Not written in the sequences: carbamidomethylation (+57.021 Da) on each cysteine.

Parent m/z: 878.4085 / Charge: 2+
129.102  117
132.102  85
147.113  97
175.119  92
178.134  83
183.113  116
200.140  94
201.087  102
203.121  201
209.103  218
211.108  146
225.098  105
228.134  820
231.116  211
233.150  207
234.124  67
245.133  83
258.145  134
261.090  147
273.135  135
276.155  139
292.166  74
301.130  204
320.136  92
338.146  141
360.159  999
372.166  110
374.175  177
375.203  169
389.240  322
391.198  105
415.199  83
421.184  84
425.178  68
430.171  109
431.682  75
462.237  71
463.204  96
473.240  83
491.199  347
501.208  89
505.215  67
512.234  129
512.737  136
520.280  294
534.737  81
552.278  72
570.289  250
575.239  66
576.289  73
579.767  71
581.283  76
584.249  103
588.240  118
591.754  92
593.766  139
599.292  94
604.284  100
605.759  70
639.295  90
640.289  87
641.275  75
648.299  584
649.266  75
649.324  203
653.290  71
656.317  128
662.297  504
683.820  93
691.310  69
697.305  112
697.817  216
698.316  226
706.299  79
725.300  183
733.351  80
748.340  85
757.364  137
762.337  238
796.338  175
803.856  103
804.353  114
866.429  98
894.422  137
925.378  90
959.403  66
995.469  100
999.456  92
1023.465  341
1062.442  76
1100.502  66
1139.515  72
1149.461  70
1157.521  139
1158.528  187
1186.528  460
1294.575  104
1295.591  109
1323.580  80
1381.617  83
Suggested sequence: LNFSHGTHEYHAETI [firm]
Formula: C78H110N22O25
Calculated mass: 1754.8012 Da
Precursor error: +0.7 ppm
Share of listed intensity explained: 47%
Source protein: Pyruvate kinase PKM (PKM, P14618)
Residues: 74-88
Assigned peaks:
b2 228.134
b11++ 662.297
b10 1186.528
b9 1023.465
y5 570.289
b13++ 762.337
b12++ isotope 698.316
b12++ 697.817
y2 233.150
a10 1158.528
b3 375.203
b2-NH3 211.108
HAE internal 338.146
y10 1157.521
b10++ 593.766
b7 757.364
b8 894.422
b9++ isotope 512.737
b9++ 512.234
b6 656.317
b14-NH3++ 804.353
FSH internal 372.166
HEY internal 430.171
a11 1295.591
y11 1294.575
b14-H2O++ 803.856
a9 995.469
a8 866.429
a2 200.140
b5 599.292
HAE-H2O internal 320.136
y8 999.456
EYHA internal 501.208
y1 132.102
y12 1381.617
b11 1323.580
y6 733.351
b5-H2O 581.283
y5-H2O 552.278
y10-H2O 1139.515
b4 462.237
b11-H2O++ 653.290
y12++ 691.310
GTHE internal 425.178
y9 1100.502

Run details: The material is from Homo sapiens. Experimental condition: clinical group: histologically normal; time: adult; material: CD4+ T cells; extract: basic reversed-phase peptide fractionation; method: basic reversed-phase fractionation, LTQ Orbitrap Elite; fraction: 02. Fragmentation technique: HCD.